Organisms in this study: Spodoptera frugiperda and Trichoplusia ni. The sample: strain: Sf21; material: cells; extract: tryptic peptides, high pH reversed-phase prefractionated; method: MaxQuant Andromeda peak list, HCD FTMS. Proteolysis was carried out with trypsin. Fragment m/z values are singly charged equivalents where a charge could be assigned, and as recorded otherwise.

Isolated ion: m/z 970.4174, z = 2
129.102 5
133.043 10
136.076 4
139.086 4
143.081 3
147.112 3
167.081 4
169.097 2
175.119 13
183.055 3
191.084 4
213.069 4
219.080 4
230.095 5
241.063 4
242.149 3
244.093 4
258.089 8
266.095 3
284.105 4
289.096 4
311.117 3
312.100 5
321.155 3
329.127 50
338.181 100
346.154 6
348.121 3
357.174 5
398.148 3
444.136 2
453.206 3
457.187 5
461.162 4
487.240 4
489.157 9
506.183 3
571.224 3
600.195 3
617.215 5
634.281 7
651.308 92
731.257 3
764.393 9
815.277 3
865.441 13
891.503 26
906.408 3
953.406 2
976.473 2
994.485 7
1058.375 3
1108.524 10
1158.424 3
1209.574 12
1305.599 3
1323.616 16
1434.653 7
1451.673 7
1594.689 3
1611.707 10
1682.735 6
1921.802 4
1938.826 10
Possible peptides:
1. C(+57.02)PAC(+57.02)QNTNETIPTDYR, very strong
Chemical formula: C78H122N24O30S2
Precursor mass error: +0.1 ppm
Share of listed intensity explained: 78%
Cleavages seen: 13 of 15
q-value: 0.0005
Observed mass: 1938.820 Da
Peak assignments: {"a1": 133.043, "Y immonium": 136.076, "int. PA": 169.097, "y1": 175.119, "a2": 230.095, "int. NE": 244.093, "b2": 258.089, "int. C(+57.02)Q": 289.096, "b3-H2O": 311.117, "y2-NH3": 321.155, "b3": 329.127, "y2": 338.181, "y3": 453.206, "int. PAC(+57.02)Q": 457.187, "a4": 461.162, "b4": 489.157, "int. PAC(+57.02)QN": 571.224, "b5-NH3": 600.195, "b5": 617.215, "y5-NH3": 634.281, "y5": 651.308, "b6": 731.257, "y6": 764.393, "b7-NH3": 815.277, "y7": 865.441, "y8-H2O": 976.473, "y8": 994.485, "y9": 1108.524, "b10-H2O": 1158.424, "y10": 1209.574, "y11-H2O": 1305.599, "y11": 1323.616, "y12-NH3": 1434.653, "y12": 1451.673, "y13-NH3": 1594.689, "y13": 1611.707, "y14": 1682.735}